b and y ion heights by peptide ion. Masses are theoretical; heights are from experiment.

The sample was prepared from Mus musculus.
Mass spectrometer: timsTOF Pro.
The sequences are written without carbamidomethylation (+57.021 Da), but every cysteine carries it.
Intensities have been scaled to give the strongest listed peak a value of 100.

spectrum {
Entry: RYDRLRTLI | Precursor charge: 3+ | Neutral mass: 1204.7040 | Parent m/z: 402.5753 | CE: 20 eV
  296.154 <75> b4 2+
  320.172 <64> b2
  386.264 <49> y6 2+
  430.746 <68> b6 2+
  435.199 <84> b3
  443.777 <100> y7 2+
  481.270 <90> b7 2+
  502.335 <89> y4
  525.309 <38> y8 2+
  537.812 <96> b8 2+
  615.419 <95> y5
  704.384 <31> b5
}

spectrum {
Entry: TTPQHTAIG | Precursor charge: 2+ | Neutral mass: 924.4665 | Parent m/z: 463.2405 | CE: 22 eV
  498.267 <52> y5
  565.273 <41> b5
  626.326 <5> y6
  666.321 <14> b6
  723.378 <100> y7
  737.358 <24> b7
  824.426 <41> y8
  850.442 <37> b8
}

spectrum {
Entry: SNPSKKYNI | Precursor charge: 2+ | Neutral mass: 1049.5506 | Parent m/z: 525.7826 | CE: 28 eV
  299.135 <5> b3
  386.167 <2> b4
  409.208 <3> y3
  514.262 <1> b5
  537.303 <22> y4
  642.357 <7> b6
  665.398 <11> y5
  752.430 <19> y6
  805.420 <12> b7
  849.483 <100> y7
  919.463 <5> b8
  963.526 <5> y8
}

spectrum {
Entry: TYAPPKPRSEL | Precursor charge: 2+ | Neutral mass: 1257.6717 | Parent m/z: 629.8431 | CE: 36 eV
  336.155 <83> b3
  433.208 <58> b4
  601.330 <92> y5
  658.356 <85> b6
  729.425 <41> y6
  826.478 <100> y7
  923.531 <87> y8
  994.568 <83> y9
}

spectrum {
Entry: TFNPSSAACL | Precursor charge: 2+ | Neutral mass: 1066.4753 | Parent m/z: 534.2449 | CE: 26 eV
  363.166 <44> b3
  363.170 <77> y3
  434.207 <64> y4
  460.219 <63> b4
  521.239 <100> y5
  547.251 <84> b5
  608.271 <69> y6
  705.320 <49> b7
  705.324 <53> y7
  776.357 <20> b8
  966.435 <53> y9
}

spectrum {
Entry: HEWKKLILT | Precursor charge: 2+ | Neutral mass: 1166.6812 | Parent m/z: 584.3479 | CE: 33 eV
  346.234 <95> y3
  453.188 <24> b3
  459.318 <22> y4
  581.283 <49> b4
  587.413 <41> y5
  709.378 <89> b5
  715.508 <73> y6
  822.462 <46> b6
  901.587 <100> y7
  935.546 <86> b7
  1030.630 <9> y8
  1048.630 <32> b8
}

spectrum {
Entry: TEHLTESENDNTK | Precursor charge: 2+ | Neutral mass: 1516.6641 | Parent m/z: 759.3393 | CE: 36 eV
  362.203 <50> y3
  368.156 <66> b3
  477.230 <22> y4
  481.241 <63> b4
  582.288 <64> b5
  591.273 <100> y5
  711.331 <62> b6
  720.316 <54> y6
  798.363 <39> b7
  807.348 <38> y7
  936.391 <100> y8
  1037.438 <72> y9
}

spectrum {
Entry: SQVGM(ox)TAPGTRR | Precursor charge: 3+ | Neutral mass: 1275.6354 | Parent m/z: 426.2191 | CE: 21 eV
  315.166 <24> b3
  379.717 <28> y7 2+
  453.235 <32> y8 2+
  481.745 <51> y9 2+
  531.280 <100> y10 2+
  586.342 <14> y5
  595.309 <19> y11 2+
  620.271 <17> b6
  788.361 <17> b8
}

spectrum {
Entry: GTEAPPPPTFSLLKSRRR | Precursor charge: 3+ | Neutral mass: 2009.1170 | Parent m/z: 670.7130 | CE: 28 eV
  456.209 <93> b5
  553.262 <38> b6
  680.912 <100> y11 2+
  729.439 <76> y12 2+
  777.965 <92> y13 2+
  826.491 <94> y14 2+
  862.010 <59> y15 2+
}

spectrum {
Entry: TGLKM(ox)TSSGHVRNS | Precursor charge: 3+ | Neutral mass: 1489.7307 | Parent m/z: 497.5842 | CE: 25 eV
  306.664 <69> y5 2+
  376.194 <33> y3
  422.207 <43> y8 2+
  472.731 <100> y9 2+
  475.262 <39> y4
  546.249 <67> y10 2+
  610.296 <57> y11 2+
  612.321 <35> y5
  648.339 <34> b6
  669.343 <50> y6
  695.349 <52> y13 2+
  756.375 <36> y7
  843.407 <35> y8
}

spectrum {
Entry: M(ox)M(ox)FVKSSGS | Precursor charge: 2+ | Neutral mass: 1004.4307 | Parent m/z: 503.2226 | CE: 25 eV
  295.078 <78> b2
  337.135 <90> y4
  465.230 <100> y5
  541.215 <65> b4
  564.299 <47> y6
  711.367 <29> y7
  858.403 <10> y8
  900.395 <10> b8
}

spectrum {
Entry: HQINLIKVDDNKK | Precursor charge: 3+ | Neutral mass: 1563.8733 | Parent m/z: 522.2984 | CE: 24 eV
  389.251 <60> y3
  423.738 <81> y7 2+
  424.261 <70> b7 2+
  473.795 <50> b8 2+
  493.252 <25> b4
  504.278 <71> y4
  536.822 <100> y9 2+
  588.822 <24> b10 2+
  593.843 <95> y10 2+
  606.336 <64> b5
  619.305 <65> y5
  650.385 <71> y11 2+
  709.891 <55> b12 2+
  714.414 <96> y12 2+
  718.373 <65> y6
  719.420 <67> b6
  846.468 <60> y7
  847.515 <42> b7
  959.552 <11> y8
}